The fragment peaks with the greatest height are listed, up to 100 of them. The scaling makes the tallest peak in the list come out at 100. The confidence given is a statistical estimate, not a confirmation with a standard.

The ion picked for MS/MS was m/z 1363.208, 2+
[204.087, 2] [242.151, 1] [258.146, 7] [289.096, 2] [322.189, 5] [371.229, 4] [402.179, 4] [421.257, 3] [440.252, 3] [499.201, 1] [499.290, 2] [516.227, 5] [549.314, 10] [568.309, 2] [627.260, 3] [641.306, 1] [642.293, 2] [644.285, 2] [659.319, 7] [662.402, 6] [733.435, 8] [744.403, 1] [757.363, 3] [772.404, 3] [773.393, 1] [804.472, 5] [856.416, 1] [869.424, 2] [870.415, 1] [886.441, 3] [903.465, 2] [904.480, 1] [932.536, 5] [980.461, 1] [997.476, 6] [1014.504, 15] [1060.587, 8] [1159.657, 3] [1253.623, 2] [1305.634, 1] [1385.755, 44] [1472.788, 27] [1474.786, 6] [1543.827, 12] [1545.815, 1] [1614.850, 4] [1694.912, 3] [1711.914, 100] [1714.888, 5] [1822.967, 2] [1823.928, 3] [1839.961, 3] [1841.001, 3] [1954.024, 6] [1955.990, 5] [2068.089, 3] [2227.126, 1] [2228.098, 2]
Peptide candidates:
#1 SAVIQC(+57.02)INQPAASPEVQQAAIQVFR (secure)
Monoisotopic mass: 2724.4017 Da | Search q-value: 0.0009 | Taxon: Danio rerio | Neutral mass: 2724.401 Da | Residues the ladder does not order: S1-V3, P14-E15, F24-R25
Fragment matches:
| m/z | ion |
|---|---|
| 242.151 | int. IQ |
| 258.146 | b(3) |
| 289.096 | int. QC(+57.02) |
| 322.189 | y(2) |
| 371.229 | b(4) |
| 402.179 | int. IQC(+57.02) |
| 421.257 | y(3) |
| 499.290 | b(5) |
| 516.227 | int. QC(+57.02)IN |
| 549.314 | y(4) |
| 641.306 | b(6)-H2O |
| 642.293 | b(6)-NH3 |
| 659.319 | b(6) |
| 662.402 | y(5) |
| 733.435 | y(6) |
| 744.403 | a(7) |
| 772.404 | b(7) |
| 804.472 | y(7) |
| 869.424 | b(8)-NH3 |
| 886.441 | b(8) |
| 932.536 | y(8) |
| 997.476 | b(9)-NH3 |
| 1014.504 | b(9) |
| 1060.587 | y(9) |
| 1159.657 | y(10) |
| 1253.623 | b(12) |
| 1385.755 | y(12) |
| 1472.788 | y(13) |
| 1543.827 | y(14) |
| 1614.850 | y(15) |
| 1711.914 | y(16) |
| 1822.967 | y(17)-NH3 |
| 1839.961 | y(17) |
| 1954.024 | y(18) |
| 2227.126 | y(20) |

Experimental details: Sample: Danio rerio. The sample: material: regenerating mandible tissue. Proteolysis: trypsin. Spectrometer: Q Exactive HF. The software merged each recognised isotope cluster into one peak at charge 1.